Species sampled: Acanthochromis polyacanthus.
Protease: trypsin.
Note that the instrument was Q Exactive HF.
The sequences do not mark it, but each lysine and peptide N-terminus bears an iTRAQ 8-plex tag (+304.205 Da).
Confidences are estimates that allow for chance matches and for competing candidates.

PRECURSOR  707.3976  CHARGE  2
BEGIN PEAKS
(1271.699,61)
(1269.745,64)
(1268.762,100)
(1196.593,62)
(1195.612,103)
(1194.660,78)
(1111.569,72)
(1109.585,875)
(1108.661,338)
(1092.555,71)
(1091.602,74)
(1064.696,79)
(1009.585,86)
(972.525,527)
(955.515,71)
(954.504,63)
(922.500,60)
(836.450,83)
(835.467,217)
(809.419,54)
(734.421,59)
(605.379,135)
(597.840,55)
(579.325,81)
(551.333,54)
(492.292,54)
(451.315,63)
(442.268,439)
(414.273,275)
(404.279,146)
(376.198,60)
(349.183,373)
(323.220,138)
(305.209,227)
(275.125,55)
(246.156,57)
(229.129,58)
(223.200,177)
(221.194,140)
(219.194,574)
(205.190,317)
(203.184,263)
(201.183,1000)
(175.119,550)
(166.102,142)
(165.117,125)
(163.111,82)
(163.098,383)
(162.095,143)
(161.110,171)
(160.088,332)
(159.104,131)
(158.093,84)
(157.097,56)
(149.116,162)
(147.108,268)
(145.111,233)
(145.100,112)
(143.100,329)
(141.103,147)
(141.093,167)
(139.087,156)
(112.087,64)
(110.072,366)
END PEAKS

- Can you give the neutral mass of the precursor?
  With 1.00728 as the proton mass, (m/z − 1.00728) × 2 = 1412.781 Da.

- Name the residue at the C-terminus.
  Arginine, i.e. R.

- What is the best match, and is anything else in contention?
  HHTEIVFAR
P(correct): 0.99
Not ruled out: nothing close

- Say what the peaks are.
  110.072: imm H
112.087: imm R-NH3
158.093: y1-NH3
175.119: y1
229.129: y2-NH3
246.156: y2
305.209: whole tag
376.198: y3-NH3
414.273: a1
442.268: b1
492.292: y4
551.333: a2
579.325: b2
605.379: y5
734.421: y6
809.419: b4
835.467: y7
922.500: b5
954.504: y8-H2O
955.515: y8-H2O isotope
972.525: y8

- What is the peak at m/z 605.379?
  The m/z 605.379 peak is y5, meaning the last 5 residues (IVFAR), charge 1+.